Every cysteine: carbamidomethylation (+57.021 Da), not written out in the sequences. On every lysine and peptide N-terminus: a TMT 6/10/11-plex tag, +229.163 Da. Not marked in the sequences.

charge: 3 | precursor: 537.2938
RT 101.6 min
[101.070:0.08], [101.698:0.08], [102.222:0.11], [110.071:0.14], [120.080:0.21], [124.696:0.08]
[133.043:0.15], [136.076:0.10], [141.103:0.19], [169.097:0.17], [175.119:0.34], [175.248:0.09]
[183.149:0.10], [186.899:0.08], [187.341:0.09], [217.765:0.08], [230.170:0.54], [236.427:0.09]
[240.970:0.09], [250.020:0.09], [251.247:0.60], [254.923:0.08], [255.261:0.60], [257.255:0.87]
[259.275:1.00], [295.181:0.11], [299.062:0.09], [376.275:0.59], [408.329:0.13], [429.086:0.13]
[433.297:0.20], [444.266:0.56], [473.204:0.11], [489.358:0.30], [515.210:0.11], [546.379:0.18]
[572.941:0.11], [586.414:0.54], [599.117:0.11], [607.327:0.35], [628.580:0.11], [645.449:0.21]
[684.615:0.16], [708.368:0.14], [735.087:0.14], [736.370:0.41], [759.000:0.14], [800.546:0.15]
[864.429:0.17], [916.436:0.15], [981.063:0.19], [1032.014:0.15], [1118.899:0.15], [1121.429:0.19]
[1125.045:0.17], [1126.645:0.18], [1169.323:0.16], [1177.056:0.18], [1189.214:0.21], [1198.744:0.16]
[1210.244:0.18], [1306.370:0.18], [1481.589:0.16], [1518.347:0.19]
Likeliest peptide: VDYEQCPIK
How sure: very strong
Precursor error: +0.5 ppm; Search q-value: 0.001; Protein's organism: Mytilus galloprovincialis; Stretches of unproven order: V1-D2
Peak labels:
* 376.275 = y1
* 444.266 = b2
* 230.170 = intact tag
* 586.414 = y3
* 736.370 = b4
* 607.327 = b3
* 489.358 = y2
* 864.429 = b5
* 133.043 = Imm-C(cam)
* 136.076 = Imm-Y
* 101.070 = Imm-Q

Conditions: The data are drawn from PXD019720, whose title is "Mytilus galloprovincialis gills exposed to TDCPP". The sample originates from Mytilus galloprovincialis. The sample: run type: fraction series; material: gills; mixed conditions: control, solvent control (acetone) and TDCPP 10 µg/L at 7 and 28 days; extract: high pH reversed-phase peptide fraction; fraction: fraction 3. The enzyme used for digestion was trypsin. Measurements were performed with LTQ Orbitrap Elite as the instrument.